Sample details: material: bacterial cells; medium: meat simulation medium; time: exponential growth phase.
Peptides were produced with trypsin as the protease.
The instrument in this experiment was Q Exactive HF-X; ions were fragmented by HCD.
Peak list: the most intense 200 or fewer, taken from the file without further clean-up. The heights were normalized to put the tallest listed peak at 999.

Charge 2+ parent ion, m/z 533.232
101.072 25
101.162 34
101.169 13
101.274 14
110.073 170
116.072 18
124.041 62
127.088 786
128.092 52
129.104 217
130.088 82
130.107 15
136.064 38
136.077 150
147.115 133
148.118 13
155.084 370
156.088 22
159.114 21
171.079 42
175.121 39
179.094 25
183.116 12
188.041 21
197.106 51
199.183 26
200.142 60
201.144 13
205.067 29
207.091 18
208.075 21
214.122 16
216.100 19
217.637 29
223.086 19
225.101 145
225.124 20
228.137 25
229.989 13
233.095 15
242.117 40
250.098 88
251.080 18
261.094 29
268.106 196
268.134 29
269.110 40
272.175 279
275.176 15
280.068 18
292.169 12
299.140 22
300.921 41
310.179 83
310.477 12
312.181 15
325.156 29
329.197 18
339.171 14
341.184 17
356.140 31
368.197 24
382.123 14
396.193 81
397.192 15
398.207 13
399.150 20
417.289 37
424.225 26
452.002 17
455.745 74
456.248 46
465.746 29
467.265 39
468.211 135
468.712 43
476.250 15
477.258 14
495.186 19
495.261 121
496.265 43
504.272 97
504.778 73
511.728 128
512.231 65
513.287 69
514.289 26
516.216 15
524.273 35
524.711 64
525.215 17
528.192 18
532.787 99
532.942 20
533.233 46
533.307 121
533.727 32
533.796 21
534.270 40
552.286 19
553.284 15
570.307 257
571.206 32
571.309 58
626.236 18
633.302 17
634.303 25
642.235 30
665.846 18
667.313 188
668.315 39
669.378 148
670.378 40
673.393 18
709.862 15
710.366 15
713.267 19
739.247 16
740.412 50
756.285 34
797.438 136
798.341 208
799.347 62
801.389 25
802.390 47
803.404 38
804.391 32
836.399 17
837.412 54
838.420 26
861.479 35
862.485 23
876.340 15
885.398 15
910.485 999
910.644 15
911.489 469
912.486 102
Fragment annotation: 110.073 immonium H | 129.104 y(1)-18 | 130.088 y(1)-17 | 130.107 y(1)-18 M+1 | 136.077 immonium Y | 147.115 y(1) | 148.118 y(1) M+1 | 250.098 b(2)-18 | 268.106 b(2) | 269.110 b(2) M+1 | 292.169 y(2)-18 | 310.179 y(2) | 325.156 y(6)-18^2+ | 399.150 b(3) | 424.225 y(3) | 468.211 y(8)^2+ | 468.712 y(8)^2+ M+1 | 495.261 y(4) | 496.265 y(4) M+1 | 524.711 parent-17^2+ | 525.215 parent-17^2+ M+1 | 533.233 parent^2+ | 571.206 b(5) | 642.235 b(6) | 667.313 y(6) | 668.315 y(6) M+1 | 739.247 b(7)-17 | 756.285 b(7) | 798.341 y(7) | 799.347 y(7) M+1
Candidate peptides: {"(carb)-SHMGDANYK": "85%"}
Formula: C43H64N14O16S | Monoisotopic mass: 1064.4345 Da | Intensity explained: 26% | Backbone bonds with an ion: 7 of 8 | Residues whose order the peaks leave open: G4-D5